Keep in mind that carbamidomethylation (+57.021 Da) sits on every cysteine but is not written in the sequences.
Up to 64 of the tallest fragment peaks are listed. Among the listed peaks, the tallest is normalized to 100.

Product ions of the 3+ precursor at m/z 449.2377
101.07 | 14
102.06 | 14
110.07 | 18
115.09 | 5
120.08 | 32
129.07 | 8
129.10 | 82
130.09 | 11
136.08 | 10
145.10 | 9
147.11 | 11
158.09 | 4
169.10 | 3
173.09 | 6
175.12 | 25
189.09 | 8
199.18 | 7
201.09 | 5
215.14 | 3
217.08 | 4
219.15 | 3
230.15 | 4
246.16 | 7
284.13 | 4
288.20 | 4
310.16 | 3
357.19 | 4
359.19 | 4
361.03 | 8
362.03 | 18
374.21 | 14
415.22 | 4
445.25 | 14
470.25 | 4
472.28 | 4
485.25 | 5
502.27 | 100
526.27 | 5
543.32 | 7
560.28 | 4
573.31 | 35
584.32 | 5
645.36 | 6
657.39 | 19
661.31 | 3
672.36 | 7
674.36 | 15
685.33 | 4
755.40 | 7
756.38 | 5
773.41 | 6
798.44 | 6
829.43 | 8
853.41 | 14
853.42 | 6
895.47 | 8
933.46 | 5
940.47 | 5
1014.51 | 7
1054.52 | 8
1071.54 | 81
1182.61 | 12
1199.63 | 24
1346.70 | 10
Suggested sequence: TKEIAETAGAQAR - 90%
Elemental formula: C55H96N18O21
Calculated mass: 1344.6997 Da
Error: -6.3 ppm
Protein match: ADP-ribosylation factor GTPase activating protein 1, putative (Tb11.01.6060, Q381Z1)
Species: Trypanosoma brucei
Order taken from the database: T1-K2
Assigned peaks: 101.07 [Imm-Q] | 102.06 [Imm-E] | 158.09 [y1-NH3] | 175.12 [y1] | 230.15 [b2] | 246.16 [y2] | 357.19 [y3-NH3] | 359.19 [b3] | 374.21 [y3] | 415.22 [internal-IAET] | 445.25 [y4] | 472.28 [b4] | 485.25 [y5-NH3] | 502.27 [y5] | 543.32 [b5] | 573.31 [y6] | 672.36 [b6] | 674.36 [y7] | 755.40 [b7-H2O] | 756.38 [b7-NH3] | 773.41 [b7]

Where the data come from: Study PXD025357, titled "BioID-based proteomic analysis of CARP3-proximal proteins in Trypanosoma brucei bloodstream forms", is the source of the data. The sample originates from Trypanosoma brucei. Recorded for this sample: material: cells; time: bloodstream form. Digest: trypsin. Instrument used: Q Exactive. Fragments with a clear isotope pattern were recalculated as singly charged ions.